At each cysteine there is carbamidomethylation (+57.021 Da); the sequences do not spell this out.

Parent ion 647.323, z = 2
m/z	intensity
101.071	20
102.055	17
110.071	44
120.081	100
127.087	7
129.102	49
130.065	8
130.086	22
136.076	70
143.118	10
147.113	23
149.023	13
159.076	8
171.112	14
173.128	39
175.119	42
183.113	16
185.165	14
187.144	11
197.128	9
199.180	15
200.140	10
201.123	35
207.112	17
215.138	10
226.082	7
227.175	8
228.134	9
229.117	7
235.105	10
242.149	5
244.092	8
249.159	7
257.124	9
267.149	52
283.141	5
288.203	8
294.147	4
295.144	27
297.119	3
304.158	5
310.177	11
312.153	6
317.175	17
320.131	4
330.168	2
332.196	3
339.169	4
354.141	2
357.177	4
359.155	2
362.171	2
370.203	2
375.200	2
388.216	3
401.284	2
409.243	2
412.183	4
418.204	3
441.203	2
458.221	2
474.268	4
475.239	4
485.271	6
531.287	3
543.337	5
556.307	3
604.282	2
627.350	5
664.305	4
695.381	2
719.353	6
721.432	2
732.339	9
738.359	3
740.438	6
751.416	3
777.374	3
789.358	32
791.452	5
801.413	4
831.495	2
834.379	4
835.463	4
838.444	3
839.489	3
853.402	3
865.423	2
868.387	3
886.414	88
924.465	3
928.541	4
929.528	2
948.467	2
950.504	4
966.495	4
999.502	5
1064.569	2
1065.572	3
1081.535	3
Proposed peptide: FFLPGGAENWR
Reliability: secure, 99%
Mods: none
Calculated monoisotopic mass: 1292.6302 Da
Share of listed intensity explained: 34%
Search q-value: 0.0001
Species: Schistosoma mansoni
Precursor neutral mass: 1292.631 Da
Stretches of unproven order: G6-A7, N9-W10
Assignments:
ion	m/z
immonium F	120.081
y8	886.414
a2	267.149
y1	175.119
y7	789.358
b2	295.144
immonium E	102.055
y6	732.339
int(PGGA)	283.141
y9	999.502
int(PGGAE)	412.183
y3	475.239
y4	604.282

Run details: Material from Schistosoma mansoni was analysed. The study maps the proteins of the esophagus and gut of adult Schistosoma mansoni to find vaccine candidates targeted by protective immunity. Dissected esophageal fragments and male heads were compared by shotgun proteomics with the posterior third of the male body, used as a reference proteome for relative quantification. Cleaved with trypsin.